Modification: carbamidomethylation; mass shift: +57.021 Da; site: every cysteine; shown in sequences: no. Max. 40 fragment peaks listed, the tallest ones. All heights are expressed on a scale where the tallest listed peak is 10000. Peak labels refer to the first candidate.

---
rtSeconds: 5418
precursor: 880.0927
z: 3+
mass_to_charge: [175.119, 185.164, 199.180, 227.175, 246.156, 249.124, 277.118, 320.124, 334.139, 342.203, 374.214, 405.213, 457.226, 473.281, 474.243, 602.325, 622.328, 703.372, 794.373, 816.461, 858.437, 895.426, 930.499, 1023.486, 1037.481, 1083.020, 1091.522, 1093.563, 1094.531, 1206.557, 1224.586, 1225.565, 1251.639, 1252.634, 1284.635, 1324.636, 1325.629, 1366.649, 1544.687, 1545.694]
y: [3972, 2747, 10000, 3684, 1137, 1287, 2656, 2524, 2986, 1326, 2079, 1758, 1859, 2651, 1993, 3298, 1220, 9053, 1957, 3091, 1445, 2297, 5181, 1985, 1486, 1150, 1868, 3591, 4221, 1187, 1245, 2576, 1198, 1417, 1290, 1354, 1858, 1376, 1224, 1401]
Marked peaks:
- 175.12: y1
- 246.16: y2
- 374.21: y3
- 473.28: y4
- 602.33: y5
- 703.37: y6
- 816.46: y7
- 930.50: y8
- 1093.56: y9
- 1251.64: y11
- 1366.65: y12
- 1091.52: y19^2
- 1206.56: y21^2
- 227.18: b2
- 342.20: b3
- 457.23: b4
- 1545.69: b14
- 1083.02: y19-NH3^2
- 199.18: a2
- 1252.63: y11 M+1
ID: LIDDPLSKM[+15.9949]NEDGTYNLTEVQAR
Probability: 99%
Modified residues: oxidation on M9
Molecular formula: C111H180N30O42S
Calculated mass: 2637.2592 Da
Mass error: -1.1 ppm
Share of listed intensity explained: 60%
Bond coverage: 14 of 22
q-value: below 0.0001
From protein: DNA gyrase subunit A (gyrA, Q5LRS4)
Location: 440-462
Organism: Ruegeria pomeroyi
Precursor neutral mass: 2637.256 Da
Order not fixed by the main ion series: P5-E11, G13-T14

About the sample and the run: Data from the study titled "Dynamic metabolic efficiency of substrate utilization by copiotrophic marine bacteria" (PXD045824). Species listed for the study: Alteromonas macleodii and Ruegeria pomeroyi DSS-3. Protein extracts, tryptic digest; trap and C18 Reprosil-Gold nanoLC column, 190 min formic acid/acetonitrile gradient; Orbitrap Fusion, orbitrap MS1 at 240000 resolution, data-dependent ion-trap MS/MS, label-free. Sample conditions: strain: DSS-3; material: cells; medium: acetate. The digesting enzyme was trypsin. Data were collected on Orbitrap Fusion.